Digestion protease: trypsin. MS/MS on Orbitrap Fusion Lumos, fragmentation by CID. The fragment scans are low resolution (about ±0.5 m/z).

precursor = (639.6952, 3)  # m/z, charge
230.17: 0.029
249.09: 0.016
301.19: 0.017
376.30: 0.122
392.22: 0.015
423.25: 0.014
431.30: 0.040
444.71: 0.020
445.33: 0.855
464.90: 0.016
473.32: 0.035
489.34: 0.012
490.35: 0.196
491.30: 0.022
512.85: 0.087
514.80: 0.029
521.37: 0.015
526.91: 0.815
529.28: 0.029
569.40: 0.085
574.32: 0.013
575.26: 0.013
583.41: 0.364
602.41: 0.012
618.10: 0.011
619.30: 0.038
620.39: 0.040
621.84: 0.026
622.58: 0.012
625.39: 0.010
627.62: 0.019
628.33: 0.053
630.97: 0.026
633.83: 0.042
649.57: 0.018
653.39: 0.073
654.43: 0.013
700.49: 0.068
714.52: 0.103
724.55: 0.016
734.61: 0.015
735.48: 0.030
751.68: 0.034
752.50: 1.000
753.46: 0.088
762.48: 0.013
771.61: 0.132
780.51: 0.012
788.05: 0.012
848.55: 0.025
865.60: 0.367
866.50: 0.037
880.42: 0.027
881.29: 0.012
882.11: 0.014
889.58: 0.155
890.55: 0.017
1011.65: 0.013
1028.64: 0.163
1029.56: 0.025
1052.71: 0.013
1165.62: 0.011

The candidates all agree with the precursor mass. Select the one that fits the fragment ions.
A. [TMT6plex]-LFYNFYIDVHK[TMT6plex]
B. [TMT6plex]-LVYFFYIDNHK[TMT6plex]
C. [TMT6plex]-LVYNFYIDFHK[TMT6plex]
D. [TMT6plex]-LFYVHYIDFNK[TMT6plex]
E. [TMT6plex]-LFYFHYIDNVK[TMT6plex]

Option D. b and y ions matched: 7 for A, 8 for B, 7 for C, 16 for D and 6 for E.

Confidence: 0.99
Explained peaks: y1 (376.30), y5 (865.60), y6 (1028.64), y6++ (514.80), b3 (653.39), b5 (889.58), b5++ (445.33), b6++ (526.91), b10++ (771.61), y3-NH3 (620.39), y5-NH3 (848.55), y2 or b2 (490.35), y7++ or b7++ (583.41), y9++ or b9++ (714.52), y4 or b4 (752.50), parent-H2O+++ (633.83), b3 isotope (654.43), y5 isotope (866.50), b5 isotope (890.55), y6 isotope (1029.56)